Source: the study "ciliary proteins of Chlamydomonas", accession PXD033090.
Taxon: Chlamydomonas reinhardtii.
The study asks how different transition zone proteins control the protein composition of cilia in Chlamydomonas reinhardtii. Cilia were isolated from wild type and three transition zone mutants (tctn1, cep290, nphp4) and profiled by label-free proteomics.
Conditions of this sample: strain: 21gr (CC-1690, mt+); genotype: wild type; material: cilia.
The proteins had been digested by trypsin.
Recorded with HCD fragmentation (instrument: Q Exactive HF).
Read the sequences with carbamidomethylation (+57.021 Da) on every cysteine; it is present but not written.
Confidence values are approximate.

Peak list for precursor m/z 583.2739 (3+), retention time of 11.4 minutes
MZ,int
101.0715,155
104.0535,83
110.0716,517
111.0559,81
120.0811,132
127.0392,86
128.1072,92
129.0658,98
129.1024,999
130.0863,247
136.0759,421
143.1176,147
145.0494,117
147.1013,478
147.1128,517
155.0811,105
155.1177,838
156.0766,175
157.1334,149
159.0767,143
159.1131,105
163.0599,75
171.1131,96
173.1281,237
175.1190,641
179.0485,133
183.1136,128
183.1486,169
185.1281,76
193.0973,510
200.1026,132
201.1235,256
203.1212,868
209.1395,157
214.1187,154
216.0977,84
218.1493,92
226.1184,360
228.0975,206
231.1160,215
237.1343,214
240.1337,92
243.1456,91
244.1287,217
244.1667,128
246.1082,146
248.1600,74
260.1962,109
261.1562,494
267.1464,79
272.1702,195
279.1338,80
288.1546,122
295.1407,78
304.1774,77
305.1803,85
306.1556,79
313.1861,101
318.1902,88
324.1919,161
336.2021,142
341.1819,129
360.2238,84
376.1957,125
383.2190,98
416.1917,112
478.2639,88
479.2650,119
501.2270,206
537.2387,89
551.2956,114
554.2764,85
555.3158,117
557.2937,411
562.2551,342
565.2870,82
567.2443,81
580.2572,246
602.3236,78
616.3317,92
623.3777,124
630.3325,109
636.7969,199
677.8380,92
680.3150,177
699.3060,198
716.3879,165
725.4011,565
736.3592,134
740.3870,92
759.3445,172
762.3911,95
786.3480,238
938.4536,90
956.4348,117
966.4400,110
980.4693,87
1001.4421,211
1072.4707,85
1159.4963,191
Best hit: VMSASLSASQSHGESGGR [99%]
Monoisotopic mass: 1746.7955 Da
Mass error: +2.5 ppm
Bond coverage: 11 of 17
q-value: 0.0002
Source protein: Uncharacterized protein (CHLRE_05g236700v5, A0A2K3DSU5)
Location: 27-44
Measured neutral mass: 1746.800 Da
Residues whose order the peaks leave open: V1-M2, S3-A4, S9-Q10, G13-E14, S15-G17
Assignments: 101.0715 Imm-Q, 104.0535 Imm-M, 110.0716 Imm-H, 175.1190 y1+, 203.1212 a2+, 228.0975 internal SAS-H2O, 231.1160 b2+, 246.1082 internal SAS, 288.1546 internal SLS, 376.1957 y4+, 501.2270 y10++, 562.2551 y6+, 580.2572 y12++, 636.7969 y13++, 680.3150 y14++, 699.3060 y7+, 759.3445 y16++, 786.3480 y8+, 1001.4421 y10+, 1072.4707 y11+, 1159.4963 y12+